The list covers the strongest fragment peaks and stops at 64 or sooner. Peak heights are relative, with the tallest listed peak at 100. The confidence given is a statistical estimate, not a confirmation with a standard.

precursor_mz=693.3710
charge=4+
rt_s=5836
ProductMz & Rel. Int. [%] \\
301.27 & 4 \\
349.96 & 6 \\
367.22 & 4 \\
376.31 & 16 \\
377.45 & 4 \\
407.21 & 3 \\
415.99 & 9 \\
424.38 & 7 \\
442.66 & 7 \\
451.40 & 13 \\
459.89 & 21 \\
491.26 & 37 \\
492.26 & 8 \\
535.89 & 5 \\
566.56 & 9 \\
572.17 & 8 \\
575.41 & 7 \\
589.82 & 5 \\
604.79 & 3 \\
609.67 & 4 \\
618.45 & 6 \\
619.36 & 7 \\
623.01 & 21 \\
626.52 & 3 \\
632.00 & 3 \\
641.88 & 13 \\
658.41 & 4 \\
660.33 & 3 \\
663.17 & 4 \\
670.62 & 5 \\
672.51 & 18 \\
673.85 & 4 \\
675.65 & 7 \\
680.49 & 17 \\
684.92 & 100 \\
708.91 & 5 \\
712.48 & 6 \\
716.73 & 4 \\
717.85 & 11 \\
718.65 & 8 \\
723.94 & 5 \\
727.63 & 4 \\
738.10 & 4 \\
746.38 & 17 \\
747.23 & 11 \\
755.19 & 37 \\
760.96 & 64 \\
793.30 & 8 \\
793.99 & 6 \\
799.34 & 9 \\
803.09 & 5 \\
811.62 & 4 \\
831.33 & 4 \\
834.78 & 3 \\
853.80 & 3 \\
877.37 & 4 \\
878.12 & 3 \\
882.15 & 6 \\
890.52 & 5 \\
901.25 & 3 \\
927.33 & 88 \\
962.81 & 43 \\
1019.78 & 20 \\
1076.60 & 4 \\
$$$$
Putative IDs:
1) [TMT6plex]-QTIGN[Deamidated]SC[Carbamidomethyl]GTIGLIHAVANNQDK[TMT6plex], probability 90%
2) [TMT6plex]-Q[Deamidated]TIGNSC[Carbamidomethyl]GTIGLIHAVANNQDK[TMT6plex], probability 10%
Modifications: a TMT 6/10/11-plex tag on the N-terminus, deamidation on N5, carbamidomethylation on C7 and a TMT 6/10/11-plex tag on K22
Chemical formula: C111[13C]8H198N32[15N]2O39S
Monoisotopic mass: 2769.4485 Da
Precursor error: +2.3 ppm
Share of listed intensity explained: 41%
Protein's organism: Mus musculus
Measured neutral mass: 2769.455 Da
Stretches of unproven order: Q1-S6, G8-T9, G11-V16
Assignments for the first candidate: 376.31 -> y1+ | 491.26 -> y2+ | 619.36 -> y3+ | 459.89 -> y6++ | 755.19 -> y12++ | 811.62 -> y13++ | 890.52 -> y15++ | 831.33 -> b6+ | 927.33 -> b16++ | 962.81 -> b17++ | 1019.78 -> b18++ | 1076.60 -> b19++ | 717.85 -> y11-NH3++ or y11-H2O++ | 746.38 -> y12-NH3++ or y12-H2O++ | 377.45 -> y1+ M+1 | 492.26 -> y2+ M+1

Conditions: The sample was taken from Mus musculus. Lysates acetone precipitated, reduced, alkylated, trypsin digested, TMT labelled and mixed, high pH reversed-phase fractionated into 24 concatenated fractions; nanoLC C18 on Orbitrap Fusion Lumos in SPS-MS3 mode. Enzyme used for proteolysis: trypsin. Fragmentation technique: CID. Fragment m/z values are accurate only to about 0.5.